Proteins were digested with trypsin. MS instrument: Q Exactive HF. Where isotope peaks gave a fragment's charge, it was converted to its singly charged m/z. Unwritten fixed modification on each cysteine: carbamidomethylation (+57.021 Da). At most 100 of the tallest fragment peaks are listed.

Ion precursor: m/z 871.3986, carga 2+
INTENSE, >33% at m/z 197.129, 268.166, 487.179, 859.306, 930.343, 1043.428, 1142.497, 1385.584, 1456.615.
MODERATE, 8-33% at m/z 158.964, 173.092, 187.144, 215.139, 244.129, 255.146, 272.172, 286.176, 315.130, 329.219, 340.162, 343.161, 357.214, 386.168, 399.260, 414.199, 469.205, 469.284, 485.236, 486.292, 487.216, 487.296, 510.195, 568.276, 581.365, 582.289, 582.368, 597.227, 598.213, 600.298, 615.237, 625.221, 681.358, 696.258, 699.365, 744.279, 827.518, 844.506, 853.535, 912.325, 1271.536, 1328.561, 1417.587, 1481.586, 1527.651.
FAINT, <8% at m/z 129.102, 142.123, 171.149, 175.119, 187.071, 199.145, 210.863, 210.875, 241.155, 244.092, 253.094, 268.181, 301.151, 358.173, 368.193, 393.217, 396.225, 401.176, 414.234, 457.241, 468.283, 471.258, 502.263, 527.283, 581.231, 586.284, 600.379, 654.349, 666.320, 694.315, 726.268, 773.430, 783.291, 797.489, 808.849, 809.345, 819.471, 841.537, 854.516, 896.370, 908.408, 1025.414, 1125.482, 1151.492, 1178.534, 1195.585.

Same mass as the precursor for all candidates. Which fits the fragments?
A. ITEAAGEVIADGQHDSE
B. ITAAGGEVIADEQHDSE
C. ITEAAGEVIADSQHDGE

Answer: B, ITAAGGEVIADEQHDSE. b and y ions matched: 4 for A, 19 for B and 2 for C.

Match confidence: 99%
Peak assignments:
y8+ 930.343
y9+ 1043.428
y13+ 1385.584
b3-H2O+ 268.166
b2-H2O+ 197.129
y4+ 487.179
y10+ 1142.497
y14+ 1456.615
y7+ 859.306
y12+ 1328.561
b2+ 215.139
y15+ 1527.651
y6+ 744.279
a2+ 187.144
b3+ 286.176
y11+ 1271.536
y5+ 615.237
internal-TAA 244.129
b8-H2O+ 681.358
a4+ 329.219
b7+ 600.298
b8+ 699.365
internal-AGGE 315.130
b4+ 357.214
y8-H2O+ 912.325
y5-NH3+ 598.213
internal-GGEV 343.161
y5-H2O+ 597.227
internal-TA 173.092
b7-H2O+ 582.289
internal-DEQH 510.195
internal-TAAG 301.151
internal-HD 253.094
y9-H2O+ 1025.414
y6-H2O+ 726.268
internal-GE 187.071
internal-GGE 244.092
b6+ 471.258
b5+ 414.234
b5-H2O+ 396.225